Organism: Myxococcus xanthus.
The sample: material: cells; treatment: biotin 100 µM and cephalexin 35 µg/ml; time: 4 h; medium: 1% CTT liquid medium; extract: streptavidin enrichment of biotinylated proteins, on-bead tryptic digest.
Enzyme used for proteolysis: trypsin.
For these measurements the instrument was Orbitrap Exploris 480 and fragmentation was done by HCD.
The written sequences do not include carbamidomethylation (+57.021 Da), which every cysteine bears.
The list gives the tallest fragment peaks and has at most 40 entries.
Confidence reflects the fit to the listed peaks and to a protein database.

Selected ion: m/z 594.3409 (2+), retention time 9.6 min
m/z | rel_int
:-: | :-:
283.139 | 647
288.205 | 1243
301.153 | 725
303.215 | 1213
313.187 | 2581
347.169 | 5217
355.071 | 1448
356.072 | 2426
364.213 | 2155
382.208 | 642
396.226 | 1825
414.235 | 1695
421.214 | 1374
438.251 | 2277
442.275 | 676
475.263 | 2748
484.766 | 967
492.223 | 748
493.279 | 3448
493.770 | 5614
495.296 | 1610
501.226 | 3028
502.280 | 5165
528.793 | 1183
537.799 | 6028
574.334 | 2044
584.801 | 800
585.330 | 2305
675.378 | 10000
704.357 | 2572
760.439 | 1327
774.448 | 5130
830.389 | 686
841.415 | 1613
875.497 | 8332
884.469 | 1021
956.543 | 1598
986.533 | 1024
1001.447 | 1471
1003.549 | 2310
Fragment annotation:
347.169 → y3 +N[+0.9840]GR
475.263 → y4 +K
574.334 → y5 +V
675.378 → y6 +T
774.448 → y7 +V
875.497 → y8 +T
438.251 → y8²⁺
1003.549 → y9 +Q
502.280 → y9²⁺
537.799 → y10²⁺ +A
313.187 → b3 +LAQ
414.235 → b4 +T
956.543 → b9
986.533 → y9-NH3
493.279 → y9-H2O²⁺
493.770 → y9-NH3²⁺
528.793 → y10-H2O²⁺
396.226 → b4-H2O
495.296 → b5-H2O
585.330 → p-H2O²⁺
283.139 → internal-AQT-H2O
301.153 → internal-AQT
Call: LAQTVTVKN[+0.9840]GR (very strong)
Mods: deamidation on N9 | Elemental formula: C50H90N16O17 | Calculated mass: 1186.6670 Da | Mass error: +0.2 ppm | Cleavages seen: 9 of 10